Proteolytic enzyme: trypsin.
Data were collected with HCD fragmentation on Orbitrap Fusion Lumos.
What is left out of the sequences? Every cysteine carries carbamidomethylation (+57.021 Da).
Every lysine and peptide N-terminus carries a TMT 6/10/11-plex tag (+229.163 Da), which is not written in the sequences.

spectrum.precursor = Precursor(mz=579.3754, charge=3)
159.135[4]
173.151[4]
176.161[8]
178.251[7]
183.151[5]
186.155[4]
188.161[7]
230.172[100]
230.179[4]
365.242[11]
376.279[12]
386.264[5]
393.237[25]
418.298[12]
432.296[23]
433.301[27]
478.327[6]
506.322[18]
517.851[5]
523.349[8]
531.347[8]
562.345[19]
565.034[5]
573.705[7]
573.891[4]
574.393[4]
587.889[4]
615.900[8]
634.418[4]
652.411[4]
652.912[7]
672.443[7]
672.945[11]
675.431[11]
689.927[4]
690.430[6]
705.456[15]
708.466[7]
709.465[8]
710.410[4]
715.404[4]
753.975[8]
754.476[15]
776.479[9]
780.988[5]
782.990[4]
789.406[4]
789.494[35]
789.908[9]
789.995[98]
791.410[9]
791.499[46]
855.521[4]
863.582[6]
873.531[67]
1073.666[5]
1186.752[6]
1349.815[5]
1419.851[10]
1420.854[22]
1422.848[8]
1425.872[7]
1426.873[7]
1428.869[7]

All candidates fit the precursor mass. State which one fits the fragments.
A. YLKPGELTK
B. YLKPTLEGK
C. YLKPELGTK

B - YLKPTLEGK.

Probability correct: 0.99
What each peak is:
- 376.279: y1
- 433.301: y2
- 562.345: y3
- 675.431: y4
- 776.479: y5
- 873.531: y6
- 615.900: y7 2+
- 672.443: y8 2+
- 393.237: b1
- 506.322: b2
- 863.582: b3
- 432.296: b3 2+
- 531.347: b5 2+
- 587.889: b6 2+
- 652.411: b7 2+
- 855.521: y6-H2O
- 365.242: a1
- 478.327: a2
- 230.172: whole tag
- 652.912: b7 2+ 13C
- 672.945: y8 2+ 13C